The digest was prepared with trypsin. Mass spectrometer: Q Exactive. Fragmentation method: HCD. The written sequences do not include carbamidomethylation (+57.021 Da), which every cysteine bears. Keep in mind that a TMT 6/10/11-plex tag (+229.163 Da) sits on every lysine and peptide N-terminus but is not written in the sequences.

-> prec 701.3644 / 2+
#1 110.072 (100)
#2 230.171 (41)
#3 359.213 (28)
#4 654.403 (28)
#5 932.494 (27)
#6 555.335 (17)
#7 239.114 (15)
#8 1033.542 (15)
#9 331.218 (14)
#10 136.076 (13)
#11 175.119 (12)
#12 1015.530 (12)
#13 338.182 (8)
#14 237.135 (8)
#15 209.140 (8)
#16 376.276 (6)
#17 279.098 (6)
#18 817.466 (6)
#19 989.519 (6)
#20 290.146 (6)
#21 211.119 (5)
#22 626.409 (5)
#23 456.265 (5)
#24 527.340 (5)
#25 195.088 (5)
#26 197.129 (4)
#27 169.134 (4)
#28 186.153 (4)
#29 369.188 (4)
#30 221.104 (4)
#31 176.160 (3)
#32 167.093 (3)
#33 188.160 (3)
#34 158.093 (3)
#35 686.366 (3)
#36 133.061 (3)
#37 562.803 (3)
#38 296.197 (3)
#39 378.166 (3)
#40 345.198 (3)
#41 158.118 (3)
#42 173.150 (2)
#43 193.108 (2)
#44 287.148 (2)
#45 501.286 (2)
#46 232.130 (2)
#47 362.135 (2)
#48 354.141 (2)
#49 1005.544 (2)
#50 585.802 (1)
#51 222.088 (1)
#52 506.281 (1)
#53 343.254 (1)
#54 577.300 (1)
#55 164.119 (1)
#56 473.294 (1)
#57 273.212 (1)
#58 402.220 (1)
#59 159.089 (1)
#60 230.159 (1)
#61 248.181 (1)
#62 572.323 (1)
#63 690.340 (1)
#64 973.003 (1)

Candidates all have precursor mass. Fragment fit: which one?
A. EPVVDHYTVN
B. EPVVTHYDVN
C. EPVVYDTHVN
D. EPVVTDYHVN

C, sequence EPVVYDTHVN. Matches (b and y ions) = 7 for A, 7 for B, 11 for C and 9 for D.

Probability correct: 99%
Fragment annotation:
110.072,imm(H)
230.171,intact tag
359.213,b1
654.403,b4
932.494,b6
555.335,b3
239.114,TH internal
1033.542,b7
331.218,a1
136.076,imm(Y)
1015.530,b7-H2O
338.182,THV internal
237.135,HV internal
209.140,HV-CO internal
279.098,YD internal
817.466,b5
211.119,TH-CO internal
626.409,a4
456.265,b2
527.340,a3
197.129,PV internal
169.134,PV-CO internal
369.188,y3
221.104,TH-H2O internal
133.061,y1
296.197,PVV internal
378.166,VYD internal
232.130,y2
354.141,DTH internal
1005.544,a7
585.802,b8++